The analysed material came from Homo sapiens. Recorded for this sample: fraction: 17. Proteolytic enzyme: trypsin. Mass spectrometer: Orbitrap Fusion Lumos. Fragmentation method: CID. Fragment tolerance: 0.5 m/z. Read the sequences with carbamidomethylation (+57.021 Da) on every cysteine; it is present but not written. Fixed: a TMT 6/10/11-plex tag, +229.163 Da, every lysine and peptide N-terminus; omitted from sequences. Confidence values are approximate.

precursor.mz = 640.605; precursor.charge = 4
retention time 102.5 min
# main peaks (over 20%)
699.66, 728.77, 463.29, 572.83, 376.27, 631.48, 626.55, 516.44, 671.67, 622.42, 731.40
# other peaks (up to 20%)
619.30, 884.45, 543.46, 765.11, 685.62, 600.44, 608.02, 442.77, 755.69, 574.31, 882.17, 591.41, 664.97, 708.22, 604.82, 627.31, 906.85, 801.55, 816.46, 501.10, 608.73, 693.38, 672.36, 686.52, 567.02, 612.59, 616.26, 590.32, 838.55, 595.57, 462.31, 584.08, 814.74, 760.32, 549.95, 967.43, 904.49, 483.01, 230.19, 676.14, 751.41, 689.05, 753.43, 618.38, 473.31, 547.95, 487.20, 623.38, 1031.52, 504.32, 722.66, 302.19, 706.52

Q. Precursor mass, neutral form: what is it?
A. 2558.391 Da, from (m/z − 1.00728) × 4.

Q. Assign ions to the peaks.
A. 376.27 = y1 +K | 463.29 = y2 +S | 626.55 = y3 +Y | 549.95 = y5^2 +DK | 664.97 = y7^2 +ET | 765.11 = y9^2 +LS | 838.55 = y10^2 +F | 753.43 = b5 | 884.45 = b6 +M | 1031.52 = b7 +F | 572.83 = b8^2 +L | 616.26 = b9^2 +S | 731.40 = b11^2 +ET | 967.43 = b13^2 +DK

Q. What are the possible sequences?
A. IPPSEMFLSETDKYSK - secure, 99%

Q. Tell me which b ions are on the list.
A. b5, b6, b7, b8, b9, b11 and b13.

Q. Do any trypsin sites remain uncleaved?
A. 1; cleavage was missed after K13.

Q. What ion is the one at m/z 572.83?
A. m/z 572.83 represents b8^2, namely the first 8 residues (IPPSEMFL), charge 2+.